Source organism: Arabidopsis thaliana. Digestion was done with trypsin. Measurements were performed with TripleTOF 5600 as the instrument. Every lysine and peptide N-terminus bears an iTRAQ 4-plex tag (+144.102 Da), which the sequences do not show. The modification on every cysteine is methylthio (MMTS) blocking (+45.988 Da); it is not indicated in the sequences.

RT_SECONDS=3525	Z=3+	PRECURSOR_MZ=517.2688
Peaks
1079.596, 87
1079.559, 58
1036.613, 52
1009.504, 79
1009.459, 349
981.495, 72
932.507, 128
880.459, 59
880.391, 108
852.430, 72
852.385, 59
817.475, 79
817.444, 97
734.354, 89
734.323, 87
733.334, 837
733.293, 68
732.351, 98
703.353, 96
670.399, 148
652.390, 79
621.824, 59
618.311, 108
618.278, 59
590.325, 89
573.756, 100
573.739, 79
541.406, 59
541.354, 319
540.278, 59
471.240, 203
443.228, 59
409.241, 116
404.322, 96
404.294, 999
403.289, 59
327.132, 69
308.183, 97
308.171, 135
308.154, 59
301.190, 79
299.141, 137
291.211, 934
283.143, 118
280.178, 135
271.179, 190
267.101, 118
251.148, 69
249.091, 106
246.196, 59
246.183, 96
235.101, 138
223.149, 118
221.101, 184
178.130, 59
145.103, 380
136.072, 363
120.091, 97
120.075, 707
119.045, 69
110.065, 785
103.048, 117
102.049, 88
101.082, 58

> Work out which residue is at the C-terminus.
K, that is, lysine.

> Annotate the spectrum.
291.21: y1 +K
404.29: y2 +L
541.35: y3 +H
271.18: y3 2+
670.40: y4 +E
817.48: y5 +F
409.24: y5 2+
932.51: y6 +D
1079.56: y7 +F
540.28: y7 2+
621.82: y8 2+ +Y
308.17: b1 +Y
471.24: b2 +Y
618.31: b3 +F
733.33: b4 +D
880.39: b5 +F
1009.46: b6 +E
573.76: b7 2+ +H
652.39: y4-H2O
280.18: a1

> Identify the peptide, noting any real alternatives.
YYFDFEHLK
Match confidence: very strong

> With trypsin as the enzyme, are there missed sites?
Zero.

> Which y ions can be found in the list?
y1, y2, y3, y4, y5, y6, y7 and y8.

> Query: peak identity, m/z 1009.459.
Peak m/z 1009.459 -> b6: the first 6 residues (YYFDFE), charge 1+.